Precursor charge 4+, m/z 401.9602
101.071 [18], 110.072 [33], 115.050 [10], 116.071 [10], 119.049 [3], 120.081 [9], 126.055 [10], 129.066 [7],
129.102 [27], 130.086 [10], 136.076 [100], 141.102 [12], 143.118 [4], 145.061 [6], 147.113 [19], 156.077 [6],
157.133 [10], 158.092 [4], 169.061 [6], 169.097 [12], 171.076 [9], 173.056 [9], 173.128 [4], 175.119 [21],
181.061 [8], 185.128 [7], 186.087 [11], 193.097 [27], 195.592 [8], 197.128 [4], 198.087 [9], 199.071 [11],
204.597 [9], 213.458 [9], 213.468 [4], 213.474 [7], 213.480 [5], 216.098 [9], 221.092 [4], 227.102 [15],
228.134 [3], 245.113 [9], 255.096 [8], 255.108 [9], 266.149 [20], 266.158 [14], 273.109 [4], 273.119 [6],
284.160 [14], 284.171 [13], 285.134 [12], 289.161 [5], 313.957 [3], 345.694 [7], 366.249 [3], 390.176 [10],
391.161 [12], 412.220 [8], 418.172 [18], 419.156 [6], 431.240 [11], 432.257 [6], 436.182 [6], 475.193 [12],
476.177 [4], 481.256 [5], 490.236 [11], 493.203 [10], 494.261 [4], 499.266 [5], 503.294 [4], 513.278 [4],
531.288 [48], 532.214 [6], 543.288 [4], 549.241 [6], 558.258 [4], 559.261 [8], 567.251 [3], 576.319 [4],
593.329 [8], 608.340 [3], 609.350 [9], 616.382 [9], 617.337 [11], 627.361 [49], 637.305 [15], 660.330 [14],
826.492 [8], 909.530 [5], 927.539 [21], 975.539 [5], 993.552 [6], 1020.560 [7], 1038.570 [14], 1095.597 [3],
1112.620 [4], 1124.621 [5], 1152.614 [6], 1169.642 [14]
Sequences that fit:
1. QSGYGGQTK(cam)PIFHK (0.70)
What each peak is: y1 at 147.113 | y2 at 284.171 | y3 at 431.240 | y6 at 826.492 | y7 at 927.539 | y9 at 1112.620 | y10 at 1169.642 | b2 at 216.098 | b3 at 273.119 | b4 at 436.182 | b5 at 493.203 | y1-18 at 129.102 | y1-17 at 130.086 | y2-18 at 266.158 | y7-18 at 909.530 | y8-17 at 1038.570 | y9-17 at 1095.597 | y10-17 at 1152.614 | y10-18(2+) at 576.319 | b2-18 at 198.087 | b2-17 at 199.071 | b3-18 at 255.108 | b4-18 at 418.172 | b4-17 at 419.156 | b5-18 at 475.193 | b5-17 at 476.177 | b6-18 at 532.214 | a1 at 101.071 | imm(H) at 110.072 | imm(F) at 120.081 | imm(Y) at 136.076

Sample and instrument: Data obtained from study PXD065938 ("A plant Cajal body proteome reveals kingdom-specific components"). This sample is of Nicotiana benthamiana origin. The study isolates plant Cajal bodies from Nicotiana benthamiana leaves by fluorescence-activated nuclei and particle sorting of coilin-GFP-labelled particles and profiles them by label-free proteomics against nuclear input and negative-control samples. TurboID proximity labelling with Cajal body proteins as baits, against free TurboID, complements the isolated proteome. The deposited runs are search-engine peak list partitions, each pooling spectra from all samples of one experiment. Conditions of this sample: material: leaf; extract: streptavidin-enriched biotinylated proteins; treatment: biotin labelling; method: Q Exactive HF, top7; pooled peak list. Proteins were subjected to digestion with trypsin. Where isotope peaks gave a fragment's charge, it was converted to its singly charged m/z.